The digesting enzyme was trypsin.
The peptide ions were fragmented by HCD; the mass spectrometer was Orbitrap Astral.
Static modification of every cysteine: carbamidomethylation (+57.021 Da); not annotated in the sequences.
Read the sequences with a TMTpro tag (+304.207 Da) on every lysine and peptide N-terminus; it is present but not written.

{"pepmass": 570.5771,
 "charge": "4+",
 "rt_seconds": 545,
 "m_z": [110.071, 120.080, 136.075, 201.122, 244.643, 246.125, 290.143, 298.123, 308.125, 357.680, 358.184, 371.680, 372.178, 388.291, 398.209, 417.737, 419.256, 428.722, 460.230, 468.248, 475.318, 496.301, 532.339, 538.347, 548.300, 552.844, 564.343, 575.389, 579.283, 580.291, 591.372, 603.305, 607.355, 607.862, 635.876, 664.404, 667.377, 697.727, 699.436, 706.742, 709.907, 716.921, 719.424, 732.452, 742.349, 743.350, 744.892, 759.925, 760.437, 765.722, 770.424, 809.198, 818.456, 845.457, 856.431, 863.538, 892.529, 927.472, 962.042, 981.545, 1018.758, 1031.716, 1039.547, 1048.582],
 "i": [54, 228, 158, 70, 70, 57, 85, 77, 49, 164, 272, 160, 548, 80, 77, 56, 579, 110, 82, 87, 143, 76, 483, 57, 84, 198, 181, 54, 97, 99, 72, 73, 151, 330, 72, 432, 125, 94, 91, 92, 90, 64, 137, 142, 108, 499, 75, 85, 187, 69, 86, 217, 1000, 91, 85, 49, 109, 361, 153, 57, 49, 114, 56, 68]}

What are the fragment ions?
ion	m/z
y4	460.230
y5 +K	892.529
y6^2 +V	496.301
y7^2 +I	552.844
y9^2 +ND	667.377
b1 +N	419.256
b2 +I	532.339
b4 +PM	760.437

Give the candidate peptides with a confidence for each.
{"NIPMSVNDIVKPGMR": "very high"}

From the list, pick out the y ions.
y4, y5, y6, y7 and y9.

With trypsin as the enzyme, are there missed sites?
Zero missed sites.

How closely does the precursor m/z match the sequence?
The deviation from the calculated m/z of 570.5769 is +0.3 ppm.